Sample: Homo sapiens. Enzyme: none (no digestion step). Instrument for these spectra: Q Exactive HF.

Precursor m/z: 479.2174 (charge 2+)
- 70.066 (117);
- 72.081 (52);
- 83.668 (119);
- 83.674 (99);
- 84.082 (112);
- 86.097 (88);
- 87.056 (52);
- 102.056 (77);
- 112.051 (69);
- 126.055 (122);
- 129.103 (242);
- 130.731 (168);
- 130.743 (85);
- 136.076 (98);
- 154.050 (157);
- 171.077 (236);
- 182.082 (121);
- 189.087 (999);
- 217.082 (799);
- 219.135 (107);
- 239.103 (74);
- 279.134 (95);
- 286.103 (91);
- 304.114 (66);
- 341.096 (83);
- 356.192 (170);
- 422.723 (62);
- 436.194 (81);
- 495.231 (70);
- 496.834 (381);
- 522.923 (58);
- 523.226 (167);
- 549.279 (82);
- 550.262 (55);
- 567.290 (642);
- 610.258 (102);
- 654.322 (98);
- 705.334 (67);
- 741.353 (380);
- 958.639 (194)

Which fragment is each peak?
y2 +SL at 219.135; y3 +H at 356.192; y5 +PN at 567.290; y6 +S at 654.322; y7 +S at 741.353; b2 +SE at 217.082; b3 +S at 304.114; y5-H2O at 549.279; y5-NH3 at 550.262; b3-H2O at 286.103; a2 at 189.087; int SPNH at 436.194; imm. P at 70.066; imm. L/I at 86.097; imm. N at 87.056; imm. E at 102.056

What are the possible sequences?
#1 SESSPNHSL - 99%

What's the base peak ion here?
m/z: 189.087 | Ion: a2 | Description: the first 2 residues (SE), charge 1+, minus CO

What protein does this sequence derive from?
Kinase D-interacting substrate of 220 kDa (KIDINS220, Q9ULH0), residues 1591 to 1599.

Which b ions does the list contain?
b2 and b3.